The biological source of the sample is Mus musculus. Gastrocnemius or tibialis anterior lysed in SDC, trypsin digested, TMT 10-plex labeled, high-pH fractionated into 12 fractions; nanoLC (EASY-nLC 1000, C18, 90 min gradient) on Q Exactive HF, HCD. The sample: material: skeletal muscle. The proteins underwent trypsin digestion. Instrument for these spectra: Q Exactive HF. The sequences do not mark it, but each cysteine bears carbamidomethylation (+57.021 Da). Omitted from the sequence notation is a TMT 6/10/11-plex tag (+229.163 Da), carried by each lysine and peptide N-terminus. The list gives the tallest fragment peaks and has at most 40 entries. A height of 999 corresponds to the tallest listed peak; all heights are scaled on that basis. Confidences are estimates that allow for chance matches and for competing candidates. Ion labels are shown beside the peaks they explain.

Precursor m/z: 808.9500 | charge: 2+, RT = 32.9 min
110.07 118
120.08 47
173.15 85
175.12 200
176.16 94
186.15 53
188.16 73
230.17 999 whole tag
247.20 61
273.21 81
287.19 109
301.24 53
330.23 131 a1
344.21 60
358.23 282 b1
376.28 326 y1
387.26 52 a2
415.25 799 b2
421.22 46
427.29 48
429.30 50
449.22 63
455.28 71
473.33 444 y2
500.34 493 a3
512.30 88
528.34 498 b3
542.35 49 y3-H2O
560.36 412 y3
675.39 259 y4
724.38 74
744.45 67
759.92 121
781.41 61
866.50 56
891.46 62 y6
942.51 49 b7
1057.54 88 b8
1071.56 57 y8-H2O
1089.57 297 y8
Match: QGIPTTDDSPK
P(correct): 99%
Modified residues: only the fixed ones
Elemental formula: C64[13C]8H119N15[15N]2O24
Calculated monoisotopic mass: 1615.8823 Da
Precursor error: +1.9 ppm
Explained intensity: 75%
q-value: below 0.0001
Species: Mus musculus
Observed mass: 1615.885 Da
Order taken from the database: P4-T5, T6-D7